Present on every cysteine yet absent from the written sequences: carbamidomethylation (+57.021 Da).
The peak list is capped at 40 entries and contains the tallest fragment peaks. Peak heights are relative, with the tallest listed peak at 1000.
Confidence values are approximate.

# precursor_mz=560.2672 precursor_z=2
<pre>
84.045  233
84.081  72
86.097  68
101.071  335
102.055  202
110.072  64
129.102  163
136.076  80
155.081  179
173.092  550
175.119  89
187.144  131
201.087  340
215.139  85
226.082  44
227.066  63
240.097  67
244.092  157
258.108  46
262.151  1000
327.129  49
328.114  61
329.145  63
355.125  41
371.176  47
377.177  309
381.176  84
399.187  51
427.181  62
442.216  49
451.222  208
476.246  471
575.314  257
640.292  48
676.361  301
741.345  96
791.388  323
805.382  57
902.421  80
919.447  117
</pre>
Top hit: AEQDTVVDSR (confident)
Mods: none
Chemical formula: C44H74N14O20
Precursor error: -0.5 ppm
Matched intensity: 76%
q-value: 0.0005
Termini: one end was not made by the enzyme
Residues whose order the peaks leave open: A1-E2
Interpreted peaks:
<pre>
84.045  233 <immonium E-H2O>
84.081  72 <unassigned>
86.097  68 <unassigned>
101.071  335 <immonium Q>
102.055  202 <immonium E>
110.072  64 <unassigned>
129.102  163 <unassigned>
136.076  80 <unassigned>
155.081  179 <unassigned>
173.092  550 <a2>
175.119  89 <y1>
187.144  131 <unassigned>
201.087  340 <b2>
215.139  85 <unassigned>
226.082  44 <unassigned>
227.066  63 <unassigned>
240.097  67 <int. EQ-H2O>
244.092  157 <int. QD>
258.108  46 <int. EQ>
262.151  1000 <y2>
327.129  49 <unassigned>
328.114  61 <unassigned>
329.145  63 <b3>
355.125  41 <unassigned>
371.176  47 <unassigned>
377.177  309 <y3>
381.176  84 <unassigned>
399.187  51 <unassigned>
427.181  62 <unassigned>
442.216  49 <unassigned>
451.222  208 <y8-H2O 2+>
476.246  471 <y4>
575.314  257 <y5>
640.292  48 <unassigned>
676.361  301 <y6>
741.345  96 <unassigned>
791.388  323 <y7>
805.382  57 <unassigned>
902.421  80 <y8-NH3>
919.447  117 <y8>
</pre>

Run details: Sample species: Sparus aurata. Enzymatic digestion was performed using trypsin. Data were collected on Q Exactive.